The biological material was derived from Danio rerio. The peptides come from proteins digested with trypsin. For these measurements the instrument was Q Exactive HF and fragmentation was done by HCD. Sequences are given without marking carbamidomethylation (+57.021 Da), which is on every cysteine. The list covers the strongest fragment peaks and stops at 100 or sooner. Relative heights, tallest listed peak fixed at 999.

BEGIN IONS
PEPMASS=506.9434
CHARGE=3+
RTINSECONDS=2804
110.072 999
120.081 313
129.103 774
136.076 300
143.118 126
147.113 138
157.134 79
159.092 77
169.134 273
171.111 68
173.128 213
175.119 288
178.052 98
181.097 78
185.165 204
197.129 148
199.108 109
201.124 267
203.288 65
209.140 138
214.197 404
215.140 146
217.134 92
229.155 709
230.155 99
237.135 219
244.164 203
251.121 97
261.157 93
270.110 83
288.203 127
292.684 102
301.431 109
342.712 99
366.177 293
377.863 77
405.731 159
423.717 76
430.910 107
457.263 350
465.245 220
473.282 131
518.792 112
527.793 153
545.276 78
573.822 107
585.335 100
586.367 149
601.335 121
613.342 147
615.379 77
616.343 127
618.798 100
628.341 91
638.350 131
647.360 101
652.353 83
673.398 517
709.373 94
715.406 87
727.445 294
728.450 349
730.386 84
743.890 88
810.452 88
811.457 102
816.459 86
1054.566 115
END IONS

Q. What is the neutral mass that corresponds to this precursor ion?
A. The m/z less the proton mass (1.00728), all multiplied by 3, is 1517.808 Da.

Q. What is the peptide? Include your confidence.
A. {"DLHVPFHSLQAVR": "almost certain"}

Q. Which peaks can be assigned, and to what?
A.
mz,ion
175.119,y1
473.282,y4
586.367,y5
673.398,y6
810.452,y7
405.731,y7^2+
527.793,y9^2+
430.910,y11^3+
366.177,b3
465.245,b4
709.373,b6
423.717,b7^2+
518.792,y9-H2O^2+
201.124,a2
110.072,imm H
120.081,imm F